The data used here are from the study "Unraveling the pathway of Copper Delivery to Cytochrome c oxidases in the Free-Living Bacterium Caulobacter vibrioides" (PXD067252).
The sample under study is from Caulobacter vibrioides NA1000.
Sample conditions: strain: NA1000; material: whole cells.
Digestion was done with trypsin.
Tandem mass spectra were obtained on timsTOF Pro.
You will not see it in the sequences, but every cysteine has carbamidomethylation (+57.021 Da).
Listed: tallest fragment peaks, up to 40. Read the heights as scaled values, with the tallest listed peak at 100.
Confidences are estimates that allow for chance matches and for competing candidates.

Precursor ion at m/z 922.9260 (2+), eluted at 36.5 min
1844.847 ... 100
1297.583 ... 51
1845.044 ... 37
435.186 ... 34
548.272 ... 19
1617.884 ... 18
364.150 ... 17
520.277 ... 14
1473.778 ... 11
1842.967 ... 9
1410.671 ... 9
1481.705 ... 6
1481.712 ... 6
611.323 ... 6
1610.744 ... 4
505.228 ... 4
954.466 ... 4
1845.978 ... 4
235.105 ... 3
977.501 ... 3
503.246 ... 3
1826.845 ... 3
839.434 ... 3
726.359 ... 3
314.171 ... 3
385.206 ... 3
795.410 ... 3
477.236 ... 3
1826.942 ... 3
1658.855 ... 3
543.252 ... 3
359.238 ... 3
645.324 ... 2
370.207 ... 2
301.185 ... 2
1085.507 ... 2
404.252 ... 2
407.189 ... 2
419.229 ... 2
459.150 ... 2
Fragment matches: y3 = 359.238, y5 = 611.323, y6 = 726.359, y7 = 839.434, y8 = 954.466, y9 = 1085.507, y9++ = 543.252, y11 = 1297.583, y12 = 1410.671, y13 = 1481.705, y14 = 1610.744, b2 = 235.105, b3 = 364.150, b4 = 435.186, b5 = 548.272, b6 = 645.324, a4 = 407.189, a5 = 520.277, p = 1844.847, int(EAL) = 314.171, int(YEAL) = 477.236
Possible peptides:
  AYEALPDMDIDHDALR (prob. 99%)
Modifications: none | Chemical formula: C79H121N21O28S | Bonds covered: 11 of 15 | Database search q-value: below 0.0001 | Source protein: DNA recombination-mediator protein A, SMF family (dprA, A0A0H3C9B5) | Position in protein: 298-313 | Protein's organism: Caulobacter vibrioides | Residues the ladder does not order: A1-Y2, H12-D13, A14-R16